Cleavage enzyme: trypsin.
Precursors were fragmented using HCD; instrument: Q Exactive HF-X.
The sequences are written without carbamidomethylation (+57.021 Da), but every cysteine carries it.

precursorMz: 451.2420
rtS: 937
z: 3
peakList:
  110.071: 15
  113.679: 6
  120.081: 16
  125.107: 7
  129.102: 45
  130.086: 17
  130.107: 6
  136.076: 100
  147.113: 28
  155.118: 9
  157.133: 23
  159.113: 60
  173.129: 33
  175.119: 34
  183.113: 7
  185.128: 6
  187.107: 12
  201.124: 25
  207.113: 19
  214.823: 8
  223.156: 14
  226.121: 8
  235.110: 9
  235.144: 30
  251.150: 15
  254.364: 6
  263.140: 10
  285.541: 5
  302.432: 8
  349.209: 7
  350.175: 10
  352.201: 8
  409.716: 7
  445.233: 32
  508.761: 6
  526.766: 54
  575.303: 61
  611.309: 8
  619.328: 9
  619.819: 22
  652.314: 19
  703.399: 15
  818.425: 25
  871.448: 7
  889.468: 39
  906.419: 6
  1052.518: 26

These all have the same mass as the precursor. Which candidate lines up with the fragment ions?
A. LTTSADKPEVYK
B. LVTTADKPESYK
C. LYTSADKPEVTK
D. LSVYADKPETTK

Option: D; peptide: LSVYADKPETTK. Series b and y, matched ions: 2 for A, 2 for B, 2 for C and 13 for D.

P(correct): 0.99
Interpreted peaks:
129.102: y1-H2O
130.086: y1-NH3
130.107: y1-H2O M+1
136.076: imm. Y
147.113: y1
159.113: internal SV-CO
173.129: a2
183.113: b2-H2O
187.107: internal SV
201.124: b2
207.113: internal YA-CO
235.110: internal YA
235.144: internal VY-CO
263.140: internal VY
349.209: y3
352.201: y6++
409.716: y7++
445.233: y8++
526.766: y9++
575.303: y5
611.309: y11-NH3++
619.819: y11++
703.399: y6
818.425: y7
871.448: y8-H2O
889.468: y8
1052.518: y9